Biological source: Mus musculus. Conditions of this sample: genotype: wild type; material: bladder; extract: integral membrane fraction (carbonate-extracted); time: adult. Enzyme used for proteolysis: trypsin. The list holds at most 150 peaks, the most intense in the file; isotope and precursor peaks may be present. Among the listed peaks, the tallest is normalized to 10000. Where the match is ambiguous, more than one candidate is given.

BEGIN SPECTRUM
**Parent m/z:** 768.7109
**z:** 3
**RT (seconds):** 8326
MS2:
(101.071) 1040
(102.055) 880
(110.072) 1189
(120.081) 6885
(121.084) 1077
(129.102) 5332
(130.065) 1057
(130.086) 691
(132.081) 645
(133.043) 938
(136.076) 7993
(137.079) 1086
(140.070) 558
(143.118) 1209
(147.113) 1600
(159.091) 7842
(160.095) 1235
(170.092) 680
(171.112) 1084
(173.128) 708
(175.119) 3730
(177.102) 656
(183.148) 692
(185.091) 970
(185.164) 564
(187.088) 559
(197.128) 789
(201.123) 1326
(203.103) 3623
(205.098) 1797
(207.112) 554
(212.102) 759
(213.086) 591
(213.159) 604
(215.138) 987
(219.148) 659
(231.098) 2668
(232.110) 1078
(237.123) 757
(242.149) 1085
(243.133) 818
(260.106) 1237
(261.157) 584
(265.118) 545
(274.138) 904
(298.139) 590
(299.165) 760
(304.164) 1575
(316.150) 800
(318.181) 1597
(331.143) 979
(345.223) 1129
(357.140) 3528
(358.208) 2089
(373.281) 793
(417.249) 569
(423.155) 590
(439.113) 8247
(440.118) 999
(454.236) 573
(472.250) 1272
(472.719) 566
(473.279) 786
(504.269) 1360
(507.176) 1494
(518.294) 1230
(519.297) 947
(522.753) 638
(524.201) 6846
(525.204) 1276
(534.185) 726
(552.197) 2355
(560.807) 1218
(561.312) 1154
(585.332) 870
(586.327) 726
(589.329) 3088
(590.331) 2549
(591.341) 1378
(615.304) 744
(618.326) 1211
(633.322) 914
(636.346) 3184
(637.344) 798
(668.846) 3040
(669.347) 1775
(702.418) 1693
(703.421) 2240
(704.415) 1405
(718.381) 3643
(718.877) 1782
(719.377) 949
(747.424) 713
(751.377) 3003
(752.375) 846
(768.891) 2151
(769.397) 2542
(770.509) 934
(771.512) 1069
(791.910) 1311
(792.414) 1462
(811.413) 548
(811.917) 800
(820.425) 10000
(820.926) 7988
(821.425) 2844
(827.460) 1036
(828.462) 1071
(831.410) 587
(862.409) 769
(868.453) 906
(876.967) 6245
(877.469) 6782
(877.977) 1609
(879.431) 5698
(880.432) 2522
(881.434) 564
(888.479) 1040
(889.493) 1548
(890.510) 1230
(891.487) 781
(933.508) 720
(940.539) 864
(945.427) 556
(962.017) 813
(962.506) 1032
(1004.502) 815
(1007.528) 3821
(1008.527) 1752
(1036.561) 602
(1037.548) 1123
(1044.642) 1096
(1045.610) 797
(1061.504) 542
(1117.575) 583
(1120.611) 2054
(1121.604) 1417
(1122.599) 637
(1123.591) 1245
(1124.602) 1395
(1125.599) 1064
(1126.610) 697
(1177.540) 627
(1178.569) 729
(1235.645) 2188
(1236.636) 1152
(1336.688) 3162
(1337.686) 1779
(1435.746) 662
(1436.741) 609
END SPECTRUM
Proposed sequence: TEC[+47.9847]GLLGFVTDLKQDYQAVR - 0.90
Modifications: trioxidation on C3
Molecular formula: C99H158N26O35S
Calculated monoisotopic mass: 2303.1104 Da
Explained intensity: 61%
From protein: Plasma membrane calcium-transporting ATPase 4 (Atp2b4, Q6Q477)
Precursor neutral mass: 2303.111 Da
Order not shown by the fragments: T1-E2, A18-V19
Identified fragments: [(820.425, "y14²⁺"), (439.113, "b4"), (136.076, "immonium Y"), (820.926, "y14²⁺ iso1"), (120.081, "immonium F"), (524.201, "a5"), (877.469, "y15²⁺ iso1"), (876.967, "y15²⁺"), (879.431, "y7"), (1007.528, "y8"), (175.119, "y1"), (718.381, "y12²⁺"), (203.103, "a2"), (636.346, "y5"), (1336.688, "y11"), (668.846, "y11²⁺"), (751.377, "y6"), (821.425, "y14²⁺ iso2"), (231.098, "b2"), (880.432, "y7 iso1"), (552.197, "b5"), (1235.645, "y10"), (1120.611, "y9"), (205.098, "int(GF)"), (718.877, "y12²⁺ iso1"), (1337.686, "y11 iso1"), (669.347, "y11²⁺ iso1"), (1008.527, "y8 iso1"), (877.977, "y15²⁺ iso2"), (318.181, "int(LGF)"), (304.164, "int(GFV)"), (792.414, "y13²⁺ iso1"), (504.269, "y8²⁺"), (201.123, "int(VT)"), (791.910, "y13²⁺"), (525.204, "a5 iso1"), (560.807, "y9²⁺"), (618.326, "y10²⁺"), (143.118, "int(GL-CO)"), (561.312, "y9²⁺ iso1"), (345.223, "y3"), (137.079, "immonium Y iso1"), (171.112, "int(GL)"), (121.084, "immonium F iso1"), (101.071, "immonium Q"), (440.118, "b4 iso1"), (719.377, "y12²⁺ iso2"), (868.453, "y15-NH3²⁺"), (102.055, "immonium E"), (752.375, "y6 iso1"), (962.017, "y17²⁺"), (811.917, "y14-NH3²⁺"), (316.150, "int(VTD)"), (637.344, "y5 iso1"), (473.279, "y4"), (862.409, "y7-NH3"), (534.185, "b5-H2O"), (933.508, "y16²⁺"), (173.128, "int(VT-CO)"), (1435.746, "y12"), (177.102, "int(GF-CO)"), (1436.741, "y12 iso1"), (213.086, "b2-H2O"), (298.139, "int(VTD-H2O)"), (417.249, "int(LGFV)"), (881.434, "y7 iso2"), (811.413, "y14-H2O²⁺")]